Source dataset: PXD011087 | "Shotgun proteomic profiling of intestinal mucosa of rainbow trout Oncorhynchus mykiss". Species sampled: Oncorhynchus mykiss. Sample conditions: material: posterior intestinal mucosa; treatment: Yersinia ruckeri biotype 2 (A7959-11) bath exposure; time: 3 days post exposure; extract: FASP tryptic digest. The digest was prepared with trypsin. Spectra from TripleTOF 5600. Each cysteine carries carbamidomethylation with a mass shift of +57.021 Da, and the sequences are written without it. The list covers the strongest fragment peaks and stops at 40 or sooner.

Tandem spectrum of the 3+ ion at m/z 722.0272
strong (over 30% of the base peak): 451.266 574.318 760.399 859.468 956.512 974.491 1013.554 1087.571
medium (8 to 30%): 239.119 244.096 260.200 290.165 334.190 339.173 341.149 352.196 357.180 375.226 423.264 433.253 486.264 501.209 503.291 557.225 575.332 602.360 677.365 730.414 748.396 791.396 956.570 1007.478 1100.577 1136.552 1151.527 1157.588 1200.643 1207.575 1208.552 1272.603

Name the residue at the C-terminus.
Lysine [K].

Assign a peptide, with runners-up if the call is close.
HTIVPENTDGSGPVWAQDLK 0.99

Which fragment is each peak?
y2 260.200; b3-H2O 334.190; b3 352.196; int(QDL) 357.180; y3 375.226; b4-H2O 433.253; b4 451.266; y4-NH3 486.264; int(WAQD) 501.209; y4 503.291; y5 574.318; b6 677.365; y6 760.399; b7 791.396; y7 859.468; y8 956.512; b9 1007.478; y9 1013.554; y10 1100.577; b11 1151.527; y11 1157.588; b12 1208.552; y12 1272.603

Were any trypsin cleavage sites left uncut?
Missed sites: 0.